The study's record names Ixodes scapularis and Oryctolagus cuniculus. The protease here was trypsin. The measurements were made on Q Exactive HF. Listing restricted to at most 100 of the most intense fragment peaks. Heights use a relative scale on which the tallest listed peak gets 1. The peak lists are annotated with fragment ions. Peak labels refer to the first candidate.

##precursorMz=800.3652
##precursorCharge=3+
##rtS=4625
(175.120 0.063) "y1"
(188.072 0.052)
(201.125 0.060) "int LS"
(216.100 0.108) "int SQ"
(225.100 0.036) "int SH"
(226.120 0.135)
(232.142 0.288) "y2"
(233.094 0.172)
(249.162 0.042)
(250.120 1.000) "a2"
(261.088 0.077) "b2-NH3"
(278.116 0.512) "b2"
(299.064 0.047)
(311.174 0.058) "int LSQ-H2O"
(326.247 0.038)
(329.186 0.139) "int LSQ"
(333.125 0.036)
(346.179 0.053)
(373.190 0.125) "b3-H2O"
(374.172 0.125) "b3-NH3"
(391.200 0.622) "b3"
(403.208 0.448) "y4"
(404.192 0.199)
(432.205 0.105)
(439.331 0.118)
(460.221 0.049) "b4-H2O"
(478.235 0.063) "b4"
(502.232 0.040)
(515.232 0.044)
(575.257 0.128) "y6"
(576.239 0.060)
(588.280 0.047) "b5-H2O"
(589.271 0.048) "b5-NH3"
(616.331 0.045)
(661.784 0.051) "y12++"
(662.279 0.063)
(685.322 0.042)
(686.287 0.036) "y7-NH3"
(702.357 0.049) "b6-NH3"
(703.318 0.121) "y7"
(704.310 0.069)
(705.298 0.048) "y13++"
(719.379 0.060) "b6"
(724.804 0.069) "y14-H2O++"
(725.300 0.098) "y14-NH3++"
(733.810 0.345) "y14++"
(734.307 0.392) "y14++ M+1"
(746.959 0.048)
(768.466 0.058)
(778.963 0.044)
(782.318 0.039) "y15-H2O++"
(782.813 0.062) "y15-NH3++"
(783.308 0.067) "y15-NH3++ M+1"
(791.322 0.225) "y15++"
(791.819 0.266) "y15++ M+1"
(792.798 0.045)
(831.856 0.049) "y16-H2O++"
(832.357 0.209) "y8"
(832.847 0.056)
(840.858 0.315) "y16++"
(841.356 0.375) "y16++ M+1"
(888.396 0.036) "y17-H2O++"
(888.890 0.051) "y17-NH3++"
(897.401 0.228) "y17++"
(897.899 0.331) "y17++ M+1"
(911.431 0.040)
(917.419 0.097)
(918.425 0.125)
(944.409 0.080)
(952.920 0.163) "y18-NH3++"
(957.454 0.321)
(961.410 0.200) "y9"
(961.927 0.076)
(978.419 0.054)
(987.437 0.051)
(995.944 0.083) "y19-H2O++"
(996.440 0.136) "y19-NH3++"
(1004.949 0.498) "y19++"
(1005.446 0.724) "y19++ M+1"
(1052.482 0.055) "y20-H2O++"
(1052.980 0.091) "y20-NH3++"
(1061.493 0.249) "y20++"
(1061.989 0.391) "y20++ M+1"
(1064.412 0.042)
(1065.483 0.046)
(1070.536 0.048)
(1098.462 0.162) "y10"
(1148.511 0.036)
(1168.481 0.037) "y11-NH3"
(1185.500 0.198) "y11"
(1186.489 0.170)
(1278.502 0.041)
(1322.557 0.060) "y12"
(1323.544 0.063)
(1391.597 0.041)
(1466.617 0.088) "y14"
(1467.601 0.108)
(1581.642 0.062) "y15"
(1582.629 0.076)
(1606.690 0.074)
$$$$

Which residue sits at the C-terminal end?
R, arginine.

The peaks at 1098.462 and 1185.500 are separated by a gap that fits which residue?
The separation is 87.038, consistent with serine (S) at residue mass 87.032.

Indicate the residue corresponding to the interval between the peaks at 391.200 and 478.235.
A residue mass of 87.032, that of serine (S), matches the observed gap of 87.035.

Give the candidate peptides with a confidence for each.
  NYLSQLVDGSHSHEEQGDGNGR, probability 99%

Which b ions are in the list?
b2, b3, b4 and b6.

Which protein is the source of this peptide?
Cuticular protein, putative (IscW_ISCW024407, B7PPI1, Ixodes scapularis), residues 19 to 40.